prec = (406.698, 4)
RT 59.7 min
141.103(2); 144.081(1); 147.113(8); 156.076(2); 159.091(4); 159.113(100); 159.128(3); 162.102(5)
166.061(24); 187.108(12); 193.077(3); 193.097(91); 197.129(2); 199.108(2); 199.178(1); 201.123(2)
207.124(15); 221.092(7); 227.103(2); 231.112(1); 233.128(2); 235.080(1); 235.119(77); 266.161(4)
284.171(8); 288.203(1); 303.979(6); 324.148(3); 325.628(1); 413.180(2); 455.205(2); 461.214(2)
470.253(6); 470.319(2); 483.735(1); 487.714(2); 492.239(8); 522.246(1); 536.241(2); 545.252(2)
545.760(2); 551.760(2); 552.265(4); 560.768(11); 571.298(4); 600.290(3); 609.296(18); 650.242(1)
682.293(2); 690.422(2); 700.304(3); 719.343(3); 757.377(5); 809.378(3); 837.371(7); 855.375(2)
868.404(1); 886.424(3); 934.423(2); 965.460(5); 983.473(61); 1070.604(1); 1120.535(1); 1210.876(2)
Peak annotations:
* 147.113 = y1
* 159.091 = immonium W
* 159.113 = a2
* 187.108 = b2
* 193.097 = int GY-CO
* 199.108 = int PE-CO
* 207.124 = int PH-CO
* 221.092 = int GY
* 227.103 = int PE
* 235.119 = int PH
* 266.161 = y2-H2O
* 284.171 = y2
* 324.148 = int WH
* 413.180 = int PEW
* 455.205 = int GYPH
* 461.214 = int PHPE
* 470.253 = y3
* 492.239 = y7(2+)
* 551.760 = y8-H2O(2+)
* 560.768 = y8(2+)
* 571.298 = y4
* 600.290 = y9-H2O(2+)
* 609.296 = y9(2+)
* 700.304 = int PEWTW
* 719.343 = y11(2+)
* 757.377 = y5
* 837.371 = int PEWTWH
* 868.404 = y6-H2O
* 886.424 = y6
* 965.460 = y7-H2O
* 983.473 = y7
* 1120.535 = y8
Candidate: SVGYPHPEWTWHK
P(correct): 99%
Lower-ranked matches: none
Mods: none
Calculated mass: 1622.7630 Da
Share of listed intensity explained: 85%
Backbone bonds with an ion: 10 of 12
Organism: Bos taurus
Neutral mass: 1622.763 Da

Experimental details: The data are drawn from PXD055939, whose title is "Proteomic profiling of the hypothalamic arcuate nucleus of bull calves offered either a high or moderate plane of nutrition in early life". Sampled organism(s): Bos taurus. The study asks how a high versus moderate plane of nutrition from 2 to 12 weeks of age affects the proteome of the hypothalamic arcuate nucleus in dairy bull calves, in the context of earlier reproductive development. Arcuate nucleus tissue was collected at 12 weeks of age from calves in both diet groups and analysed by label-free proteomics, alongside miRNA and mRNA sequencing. Conditions of this sample: material: hypothalamic arcuate nucleus. The peptides result from digestion with trypsin. Run on Q Exactive HF, fragmented with HCD.